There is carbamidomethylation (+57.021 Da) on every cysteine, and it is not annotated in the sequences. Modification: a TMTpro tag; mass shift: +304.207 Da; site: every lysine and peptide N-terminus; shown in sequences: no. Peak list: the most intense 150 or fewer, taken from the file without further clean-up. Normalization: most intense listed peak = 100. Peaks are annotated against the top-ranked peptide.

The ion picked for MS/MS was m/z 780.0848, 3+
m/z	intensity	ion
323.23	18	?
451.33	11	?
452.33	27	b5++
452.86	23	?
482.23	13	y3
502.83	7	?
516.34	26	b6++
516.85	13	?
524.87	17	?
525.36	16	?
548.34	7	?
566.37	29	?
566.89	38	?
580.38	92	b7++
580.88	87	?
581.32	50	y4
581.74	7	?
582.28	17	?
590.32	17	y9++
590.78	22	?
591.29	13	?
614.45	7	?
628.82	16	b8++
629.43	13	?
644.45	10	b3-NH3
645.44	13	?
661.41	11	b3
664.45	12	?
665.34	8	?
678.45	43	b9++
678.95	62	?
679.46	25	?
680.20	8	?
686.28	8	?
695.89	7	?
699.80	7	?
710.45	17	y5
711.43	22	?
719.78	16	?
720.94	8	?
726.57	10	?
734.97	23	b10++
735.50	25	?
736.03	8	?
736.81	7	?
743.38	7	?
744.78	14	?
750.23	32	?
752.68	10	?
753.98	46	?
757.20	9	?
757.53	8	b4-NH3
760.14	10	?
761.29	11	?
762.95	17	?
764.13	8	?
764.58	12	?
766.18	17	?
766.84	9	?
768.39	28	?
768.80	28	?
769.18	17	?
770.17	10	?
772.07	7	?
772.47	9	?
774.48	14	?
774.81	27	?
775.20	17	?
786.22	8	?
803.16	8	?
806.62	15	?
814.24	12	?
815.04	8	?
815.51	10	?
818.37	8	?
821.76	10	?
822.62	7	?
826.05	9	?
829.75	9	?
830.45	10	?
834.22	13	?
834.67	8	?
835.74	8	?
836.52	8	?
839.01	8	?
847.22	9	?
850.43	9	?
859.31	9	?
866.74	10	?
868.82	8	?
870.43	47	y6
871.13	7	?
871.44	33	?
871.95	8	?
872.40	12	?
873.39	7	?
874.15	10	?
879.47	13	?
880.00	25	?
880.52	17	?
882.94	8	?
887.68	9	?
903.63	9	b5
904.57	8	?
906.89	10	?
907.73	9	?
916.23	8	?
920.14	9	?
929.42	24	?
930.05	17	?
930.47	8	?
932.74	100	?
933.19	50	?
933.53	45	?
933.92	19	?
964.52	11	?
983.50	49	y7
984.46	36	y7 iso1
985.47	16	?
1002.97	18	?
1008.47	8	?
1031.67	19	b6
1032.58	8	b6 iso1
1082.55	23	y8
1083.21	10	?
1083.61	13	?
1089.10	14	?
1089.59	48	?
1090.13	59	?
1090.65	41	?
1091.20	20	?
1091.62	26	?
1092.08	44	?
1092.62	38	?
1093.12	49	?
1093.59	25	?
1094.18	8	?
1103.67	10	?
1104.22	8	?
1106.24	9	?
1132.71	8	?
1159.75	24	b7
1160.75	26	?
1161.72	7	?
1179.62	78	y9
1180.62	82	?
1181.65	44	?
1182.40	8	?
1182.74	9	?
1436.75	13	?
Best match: RTVIEQQPVLCEVFCR - 0.99
Elemental formula: C95[13C]7H169N27[15N]2O29S2
Calculated mass: 2337.2258 Da
Error: +2.9 ppm
Matched intensity: 22%
Cleavages seen: 10 of 15
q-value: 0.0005

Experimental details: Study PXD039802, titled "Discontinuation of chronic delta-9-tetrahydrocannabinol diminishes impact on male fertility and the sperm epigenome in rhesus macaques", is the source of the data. The specimen is from Macaca mulatta. Peptides were generated by digestion with trypsin. Run on Orbitrap Fusion. Low-resolution MS/MS; allow 0.5 m/z on fragment masses.